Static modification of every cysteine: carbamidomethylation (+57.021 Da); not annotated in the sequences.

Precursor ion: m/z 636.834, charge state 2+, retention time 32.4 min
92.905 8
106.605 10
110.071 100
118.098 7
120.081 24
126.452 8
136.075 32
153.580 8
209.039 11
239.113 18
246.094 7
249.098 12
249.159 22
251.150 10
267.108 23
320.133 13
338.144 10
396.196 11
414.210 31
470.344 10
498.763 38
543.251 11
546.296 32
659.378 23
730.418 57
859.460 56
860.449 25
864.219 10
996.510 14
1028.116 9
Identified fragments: 546.296 [y5] | 659.378 [y6 +I] | 730.418 [y7 +A] | 859.460 [y8 +E] | 996.510 [y9 +H] | 498.763 [y9^2] | 414.210 [b3 +YLH] | 543.251 [b4 +E] | 396.196 [b3-H2O] | 249.159 [a2] | 239.113 [int. HE-CO] | 249.098 [int. HE-H2O] | 251.150 [int. LH] | 267.108 [int. HE] | 320.133 [int. HEA-H2O] | 338.144 [int. HEA] | 110.071 [Imm-H] | 136.075 [Imm-Y]
Likeliest peptide: YLHEAIGINSR
Posterior probability: 99%
Calculated monoisotopic mass: 1271.6622 Da
Bonds covered: 5 of 10
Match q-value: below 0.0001
Precursor neutral mass: 1271.653 Da
Stretches of unproven order: Y1-L2, G7-R11

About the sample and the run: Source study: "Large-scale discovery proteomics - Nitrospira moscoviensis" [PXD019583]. Biological source: Nitrospira moscoviensis. The sample: run type: fraction series; strain: M-1; genome: NZ_CP011801.1; material: cells; medium: NOB mineral salts medium with nitrite; setting: membrane bioreactor, steady state; extract: soluble protein fraction, high pH reversed-phase fractionated; fraction: high pH fraction 8. Protein cleavage by trypsin. What were the spectra measured on? Q Exactive.